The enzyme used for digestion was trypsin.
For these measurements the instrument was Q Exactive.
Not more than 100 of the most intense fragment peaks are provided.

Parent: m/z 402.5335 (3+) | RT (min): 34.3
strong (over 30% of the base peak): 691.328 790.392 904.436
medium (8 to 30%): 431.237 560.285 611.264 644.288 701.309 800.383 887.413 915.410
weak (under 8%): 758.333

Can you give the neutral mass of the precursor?
1204.579 Da, where the mass equals 3 times (m/z − 1.00728).

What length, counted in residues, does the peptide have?
10 residues.

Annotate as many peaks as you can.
{"y3+": 431.24, "y4+": 560.29, "y5+": 691.33, "y6+": 790.39, "y7-NH3+": 887.41, "y7+": 904.44}

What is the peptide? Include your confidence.
GMLNVMEHFK 0.99